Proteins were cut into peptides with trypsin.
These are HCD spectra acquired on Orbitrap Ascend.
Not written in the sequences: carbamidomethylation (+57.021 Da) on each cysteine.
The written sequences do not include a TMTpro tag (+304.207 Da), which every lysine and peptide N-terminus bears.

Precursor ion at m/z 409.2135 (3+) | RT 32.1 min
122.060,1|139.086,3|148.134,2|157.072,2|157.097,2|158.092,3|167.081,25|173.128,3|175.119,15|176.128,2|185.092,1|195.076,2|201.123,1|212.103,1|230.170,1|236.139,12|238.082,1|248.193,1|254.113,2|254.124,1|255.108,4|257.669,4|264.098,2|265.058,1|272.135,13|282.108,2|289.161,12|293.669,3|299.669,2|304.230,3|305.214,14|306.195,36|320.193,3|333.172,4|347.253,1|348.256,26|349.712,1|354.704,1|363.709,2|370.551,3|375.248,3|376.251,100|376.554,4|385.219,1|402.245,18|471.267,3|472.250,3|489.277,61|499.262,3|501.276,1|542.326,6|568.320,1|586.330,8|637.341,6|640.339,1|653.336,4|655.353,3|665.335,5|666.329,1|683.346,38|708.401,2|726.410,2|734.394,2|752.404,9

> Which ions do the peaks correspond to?
157.097: int(PS-CO) | 158.092: y(1)-NH3 | 167.081: int(PS-H2O) | 173.128: int(SI-CO) | 175.119: y(1) | 185.092: int(PS) | 201.123: int(SI) | 236.139: y(4)-H2O 2+ | 265.058: int(PS(+79.97)) | 272.135: y(2)-NH3 | 289.161: y(2) | 293.669: y(5) 2+ | 305.214: whole tag | 348.256: a(1) | 376.251: b(1) | 376.554: precursor-H3PO4 3+ | 385.219: y(3)-NH3 | 402.245: y(3) | 471.267: y(4)-H2O | 472.250: y(4)-NH3 | 489.277: y(4) | 542.326: b(3)-H3PO4 | 568.320: y(5)-H2O | 586.330: y(5) | 655.353: y(6)-H3PO4 | 726.410: b(5)-H3PO4 | 752.404: y(7)-H3PO4

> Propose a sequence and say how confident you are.
APS(+79.97)PSINR
Conf.: high, 99%

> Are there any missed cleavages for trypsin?
Count: 0.